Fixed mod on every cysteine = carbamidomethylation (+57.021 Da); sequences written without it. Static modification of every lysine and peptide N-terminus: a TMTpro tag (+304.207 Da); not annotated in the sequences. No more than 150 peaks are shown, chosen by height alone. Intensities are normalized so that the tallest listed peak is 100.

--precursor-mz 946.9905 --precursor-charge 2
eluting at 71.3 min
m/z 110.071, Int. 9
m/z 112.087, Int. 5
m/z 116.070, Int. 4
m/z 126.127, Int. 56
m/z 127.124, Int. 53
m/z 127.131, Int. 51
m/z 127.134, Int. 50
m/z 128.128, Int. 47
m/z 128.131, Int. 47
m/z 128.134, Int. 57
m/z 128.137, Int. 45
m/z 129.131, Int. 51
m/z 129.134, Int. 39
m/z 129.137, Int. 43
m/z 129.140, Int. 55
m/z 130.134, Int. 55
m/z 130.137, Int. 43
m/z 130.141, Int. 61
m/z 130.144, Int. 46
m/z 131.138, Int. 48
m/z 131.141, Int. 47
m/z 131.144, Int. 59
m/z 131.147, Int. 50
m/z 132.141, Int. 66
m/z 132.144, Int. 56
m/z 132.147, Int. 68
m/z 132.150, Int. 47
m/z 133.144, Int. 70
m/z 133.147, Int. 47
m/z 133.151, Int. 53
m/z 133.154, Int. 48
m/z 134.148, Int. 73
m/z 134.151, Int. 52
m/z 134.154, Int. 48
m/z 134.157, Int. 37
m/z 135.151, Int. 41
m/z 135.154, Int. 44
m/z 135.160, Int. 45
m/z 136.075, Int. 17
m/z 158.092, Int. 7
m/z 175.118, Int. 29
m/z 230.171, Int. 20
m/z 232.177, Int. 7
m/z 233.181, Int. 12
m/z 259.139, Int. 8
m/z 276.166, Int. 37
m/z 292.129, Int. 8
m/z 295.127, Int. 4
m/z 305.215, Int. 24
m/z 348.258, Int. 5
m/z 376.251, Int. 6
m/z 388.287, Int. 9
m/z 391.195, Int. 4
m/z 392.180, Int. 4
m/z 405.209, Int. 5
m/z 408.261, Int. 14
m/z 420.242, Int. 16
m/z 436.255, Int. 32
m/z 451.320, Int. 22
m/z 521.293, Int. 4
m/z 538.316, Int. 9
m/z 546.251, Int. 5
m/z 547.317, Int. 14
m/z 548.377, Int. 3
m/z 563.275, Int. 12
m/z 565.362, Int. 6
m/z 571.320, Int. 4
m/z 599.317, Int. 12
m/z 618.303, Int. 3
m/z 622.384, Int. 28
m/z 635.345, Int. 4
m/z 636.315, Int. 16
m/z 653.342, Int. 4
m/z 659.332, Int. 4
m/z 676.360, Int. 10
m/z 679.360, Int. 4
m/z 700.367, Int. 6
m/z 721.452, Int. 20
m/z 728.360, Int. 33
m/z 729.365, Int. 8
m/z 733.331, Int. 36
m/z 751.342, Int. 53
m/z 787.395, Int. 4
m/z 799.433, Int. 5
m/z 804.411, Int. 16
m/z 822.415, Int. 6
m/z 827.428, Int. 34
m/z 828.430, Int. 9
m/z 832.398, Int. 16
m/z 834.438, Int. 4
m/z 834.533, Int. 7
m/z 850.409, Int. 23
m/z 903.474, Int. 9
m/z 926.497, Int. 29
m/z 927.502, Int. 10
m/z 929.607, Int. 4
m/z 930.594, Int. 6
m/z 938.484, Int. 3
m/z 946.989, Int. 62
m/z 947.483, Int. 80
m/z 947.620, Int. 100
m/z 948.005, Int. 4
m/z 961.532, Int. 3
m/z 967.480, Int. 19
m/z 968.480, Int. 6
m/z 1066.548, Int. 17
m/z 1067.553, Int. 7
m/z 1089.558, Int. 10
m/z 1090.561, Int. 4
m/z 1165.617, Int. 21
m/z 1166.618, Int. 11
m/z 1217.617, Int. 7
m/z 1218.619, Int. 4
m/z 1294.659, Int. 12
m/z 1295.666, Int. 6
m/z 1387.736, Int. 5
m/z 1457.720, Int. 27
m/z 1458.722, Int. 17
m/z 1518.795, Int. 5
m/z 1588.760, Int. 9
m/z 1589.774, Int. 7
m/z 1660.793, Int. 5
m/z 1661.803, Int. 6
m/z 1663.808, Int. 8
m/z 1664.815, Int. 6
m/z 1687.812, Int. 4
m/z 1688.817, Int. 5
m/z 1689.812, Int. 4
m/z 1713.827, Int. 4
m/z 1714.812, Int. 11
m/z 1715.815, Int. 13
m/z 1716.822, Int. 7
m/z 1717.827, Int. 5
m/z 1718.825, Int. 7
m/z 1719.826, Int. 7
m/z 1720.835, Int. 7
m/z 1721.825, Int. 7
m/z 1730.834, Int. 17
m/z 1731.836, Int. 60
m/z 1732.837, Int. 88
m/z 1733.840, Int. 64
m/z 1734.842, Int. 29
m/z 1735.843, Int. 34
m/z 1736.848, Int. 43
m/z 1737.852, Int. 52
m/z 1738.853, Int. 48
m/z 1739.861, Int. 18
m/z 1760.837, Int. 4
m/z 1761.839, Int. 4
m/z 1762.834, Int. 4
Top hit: MYEVVYQIGTETR
Est. probability: 0.99
Not ruled out: none in contention
Share of listed intensity explained: 69%
Protein's organism: Homo sapiens
Residues the ladder does not order: none
Annotation:
y_1 175.12
y_2 276.17
y_3 405.21
y_5 563.28
y_6 676.36
y_7 804.41
y_8 967.48
y_9 1066.55
y_10 1165.62
y_11 1294.66
y_12 1457.72
b_1 436.26
b_2 599.32
b_3 728.36
b_4 827.43
b_5 926.50
b_6 1089.56
b_7 1217.62
b_9 1387.74
y_1-NH3 158.09
y_2-NH3 259.14
y_5-NH3 546.25
y_6-NH3 659.33
y_7-NH3 787.40
a_1 408.26
a_2 571.32
a_3 700.37
a_4 799.43
prec-NH3^2 938.48
prec^2 946.99
internal VYQ 391.20
internal YEV 392.18
imm(R-NH3) 112.09
imm(Y) 136.08
tag ion 305.22
tag reporter 126.13
tag reporter 127.12
tag reporter 127.13
tag reporter 127.13
tag reporter 128.13
tag reporter 128.13
tag reporter 128.13
tag reporter 128.14
tag reporter 129.13
tag reporter 129.13
tag reporter 129.14
tag reporter 129.14
tag reporter 130.13
tag reporter 130.14
tag reporter 130.14
tag reporter 130.14
tag reporter 131.14
tag reporter 131.14
tag reporter 131.14
tag reporter 131.15
tag reporter 132.14
tag reporter 132.14
tag reporter 132.15
tag reporter 132.15
tag reporter 133.14
tag reporter 133.15
tag reporter 133.15
tag reporter 133.15
tag reporter 134.15
tag reporter 134.15
tag reporter 134.15
tag reporter 134.16
tag reporter 135.15
tag reporter 135.15
tag reporter 135.16
b_3 13C 729.37
b_4 13C 828.43
b_5 13C 927.50
prec^2 13C 947.48
y_8 13C 968.48
y_9 13C 1067.55
b_6 13C 1090.56
y_10 13C 1166.62
b_7 13C 1218.62
y_11 13C 1295.67
y_12 13C 1458.72

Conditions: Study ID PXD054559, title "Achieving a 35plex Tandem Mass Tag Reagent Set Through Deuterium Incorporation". Species: Homo sapiens. Sample details: material: cells. Protease: trypsin. Fragmentation used: HCD.